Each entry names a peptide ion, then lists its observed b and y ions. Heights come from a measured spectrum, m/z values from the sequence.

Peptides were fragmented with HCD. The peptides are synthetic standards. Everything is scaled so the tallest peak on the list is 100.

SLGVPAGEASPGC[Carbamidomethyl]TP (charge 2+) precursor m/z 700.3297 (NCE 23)
116.071 100 y1
201.123 7 b2
217.118 51 y2
258.145 41 b3
357.213 67 b4
525.303 5 b6
531.223 61 y5
618.255 22 y6
689.292 5 y7
711.367 12 b8
782.404 19 b9
869.436 45 b10
875.356 4 y9
966.489 4 b11
1023.511 6 b12
1043.446 66 y11
1183.541 33 b13
1284.589 60 b14

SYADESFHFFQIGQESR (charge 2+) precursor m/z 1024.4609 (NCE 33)
175.119 15 y1
251.103 35 b2
262.151 40 y2
322.140 12 b3
391.194 11 y3
437.167 16 b4
519.252 10 y4
566.209 7 b5
576.274 74 y5
624.810 27 y10^2
653.241 9 b6
689.358 42 y6
698.344 6 y11^2
741.860 10 y12^2
806.381 17 y13^2
817.416 46 y7
863.895 11 y14^2
899.413 17 y15^2
937.369 30 b8
964.485 96 y8
980.945 3 y16^2
1084.437 21 b9
1111.553 100 y9
1248.612 62 y10
1359.564 10 b11
1395.680 17 y11
1472.648 5 b12
1482.712 15 y12
1611.755 4 y13
1726.782 2 y14

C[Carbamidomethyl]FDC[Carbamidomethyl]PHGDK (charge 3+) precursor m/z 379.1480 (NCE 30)
147.113 41 y1
228.614 4 y4^2
262.140 4 y2
277.140 11 y5^2
319.161 39 y3
357.155 26 y6^2
414.669 27 y7^2
423.133 6 b3
456.220 35 y4
488.203 7 y8^2
553.273 100 y5
713.304 18 y6
828.331 24 y7

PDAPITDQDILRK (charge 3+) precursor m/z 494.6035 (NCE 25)
147.113 9 y1
213.087 40 b2
265.195 11 y4^2
284.124 34 b3
303.214 6 y2
322.708 3 y5^2
381.177 7 b4
386.737 18 y6^2
416.298 11 y3
444.251 9 y7^2
494.775 61 y8^2
529.382 14 y4
551.317 7 y9^2
595.309 6 b6
599.843 100 y10^2
635.362 81 y11^2
644.409 26 y5
668.349 3 b12^2
692.875 79 y12^2
710.336 14 b7
772.468 11 y6
887.495 8 y7
953.421 7 b9
988.542 12 y8

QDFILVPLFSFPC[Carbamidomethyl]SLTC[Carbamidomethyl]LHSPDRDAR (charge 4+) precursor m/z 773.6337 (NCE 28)
175.119 3 y1
244.093 4 b2
246.156 18 y2
391.161 7 b3
504.245 7 b4
517.284 3 y4
595.610 28 y15^3
617.329 8 b5
644.633 4 y16^3
664.312 3 y11^2
716.398 21 b6
720.854 2 y12^2
729.364 1 y6
764.370 8 y13^2
792.712 14 y20^3
813.451 2 b7
825.735 2 y21^3
844.386 8 y14^2
892.912 100 y15^2
926.535 5 b8
966.446 11 y16^2
1009.962 19 y17^2
1083.496 16 y18^2
1140.038 3 y19^2
1160.635 1 b10
1188.565 8 y20^2

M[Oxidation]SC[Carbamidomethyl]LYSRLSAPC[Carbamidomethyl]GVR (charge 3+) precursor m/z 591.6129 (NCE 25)
175.119 7 y1
235.075 22 b2
246.123 1 y4^2
294.650 39 y5^2
330.168 7 y6^2
331.209 2 y3
395.105 17 b3
457.697 7 b7^2
491.239 6 y4
508.189 5 b4
508.277 7 y9^2
514.239 7 b8^2
551.793 41 y10^2
557.755 11 b9^2
588.292 65 y5
593.273 3 b10^2
633.325 100 y11^2
659.329 14 y6
671.253 2 b5
689.867 76 y12^2
746.361 14 y7
769.882 100 y13^2
813.398 53 y14^2
859.445 3 y8
914.386 1 b7
1114.502 2 b9
1185.539 6 b10

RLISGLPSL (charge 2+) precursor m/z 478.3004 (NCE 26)
132.102 5 y1
219.134 3 y2
264.169 1 b5^2
270.192 1 b2
316.187 51 y3
320.711 1 b6^2
369.237 2 b7^2
383.277 1 b3
412.753 1 b8^2
429.271 1 y4
470.309 1 b4
527.330 7 b5
573.324 1 y6
640.414 100 b6
824.499 9 b8